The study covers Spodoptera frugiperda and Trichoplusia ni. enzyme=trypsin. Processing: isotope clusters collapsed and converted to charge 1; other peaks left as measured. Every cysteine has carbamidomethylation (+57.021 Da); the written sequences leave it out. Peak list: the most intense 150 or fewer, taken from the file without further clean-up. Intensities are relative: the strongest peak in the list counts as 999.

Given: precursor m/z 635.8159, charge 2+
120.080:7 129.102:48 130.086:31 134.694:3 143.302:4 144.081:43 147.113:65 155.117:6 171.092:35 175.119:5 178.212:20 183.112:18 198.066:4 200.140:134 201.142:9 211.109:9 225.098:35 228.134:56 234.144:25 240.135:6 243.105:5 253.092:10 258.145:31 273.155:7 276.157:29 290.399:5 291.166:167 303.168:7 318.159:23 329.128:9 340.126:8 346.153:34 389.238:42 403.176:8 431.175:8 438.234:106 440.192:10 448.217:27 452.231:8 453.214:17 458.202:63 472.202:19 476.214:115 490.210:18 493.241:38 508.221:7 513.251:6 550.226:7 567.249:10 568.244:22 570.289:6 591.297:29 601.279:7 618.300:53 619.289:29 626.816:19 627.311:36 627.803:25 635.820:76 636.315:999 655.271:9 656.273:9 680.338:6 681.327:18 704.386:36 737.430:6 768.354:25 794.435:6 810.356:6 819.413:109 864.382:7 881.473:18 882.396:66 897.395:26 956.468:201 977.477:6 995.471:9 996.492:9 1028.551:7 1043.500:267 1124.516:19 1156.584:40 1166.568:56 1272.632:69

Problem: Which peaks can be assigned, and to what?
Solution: 129.102 is y1-H2O, 130.086 is y1-NH3, 147.113 is y1, 200.140 is a2, 201.142 is a2 isotope, 211.109 is b2-NH3, 225.098 is internal-SH, 228.134 is b2, 253.092 is internal-HD, 258.145 is y2-H2O, 276.157 is y2, 340.126 is internal-SHD, 389.238 is y3, 431.175 is internal-DLSD, 452.231 is b4, 513.251 is y9-H2O++, 550.226 is b5-NH3, 567.249 is b5, 570.289 is y10-NH3++, 591.297 is y5, 626.816 is precursor-H2O++, 627.311 is precursor-NH3++, 635.820 is precursor++, 680.338 is b6, 704.386 is y6, 819.413 is y7, 864.382 is b8-H2O, 882.396 is b8, 956.468 is y8, 977.477 is b9-H2O, 995.471 is b9, 1043.500 is y9, 1124.516 is b10, 1156.584 is y10

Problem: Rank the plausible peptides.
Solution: NLSHDLSDLEK
Confidence: 0.99
Also possible: n/a